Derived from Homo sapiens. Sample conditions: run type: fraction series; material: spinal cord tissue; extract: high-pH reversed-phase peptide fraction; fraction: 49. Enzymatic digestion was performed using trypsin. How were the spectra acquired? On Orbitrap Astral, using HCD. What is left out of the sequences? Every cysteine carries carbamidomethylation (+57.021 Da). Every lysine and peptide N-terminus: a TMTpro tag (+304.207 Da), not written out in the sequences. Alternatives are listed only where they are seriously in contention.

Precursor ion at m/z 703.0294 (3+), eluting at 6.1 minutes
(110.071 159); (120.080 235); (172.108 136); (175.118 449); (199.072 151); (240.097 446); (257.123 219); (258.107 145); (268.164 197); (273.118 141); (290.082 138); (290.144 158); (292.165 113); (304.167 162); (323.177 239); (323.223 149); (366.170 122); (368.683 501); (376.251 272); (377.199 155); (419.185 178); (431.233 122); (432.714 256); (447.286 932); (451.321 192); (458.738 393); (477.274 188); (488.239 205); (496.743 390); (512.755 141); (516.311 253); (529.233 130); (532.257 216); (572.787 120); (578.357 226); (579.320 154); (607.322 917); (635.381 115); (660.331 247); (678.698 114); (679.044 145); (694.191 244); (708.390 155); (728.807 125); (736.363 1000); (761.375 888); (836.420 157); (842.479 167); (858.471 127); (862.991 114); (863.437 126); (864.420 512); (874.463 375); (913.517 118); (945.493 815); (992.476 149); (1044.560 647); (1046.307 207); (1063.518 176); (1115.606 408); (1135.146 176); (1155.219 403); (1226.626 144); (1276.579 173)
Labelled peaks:
y1 +R 175.12
y2 +D 290.14
y3 +E 419.19
y5 +LQ 660.33
y6 +T 761.38
y7 +L 874.46
y8 +A 945.49
y9 +V 1044.56
y10 +A 1115.61
b1 +A 376.25
b2 +A 447.29
b3 +C 607.32
b4 +E 736.36
b5 +Q 864.42
b6 +Q 992.48
b7 +A 1063.52
y2-NH3 273.12
y4-H2O 529.23
y11-NH3 1226.63
a3 579.32
a5 836.42
int. EQ-H2O 240.10
int. QQ 257.12
int. EQ 258.11
int. CE 290.08
First choice: AACEQQAVALTLQEDR
Posterior probability: 99%
Molecular formula: C81[13C]7H148N24[15N]2O31S | Error: -1.7 ppm | Share of listed intensity explained: 57% | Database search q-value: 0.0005 | Protein match: Protein PAXX (PAXX, Q9BUH6) | Residues: 78-93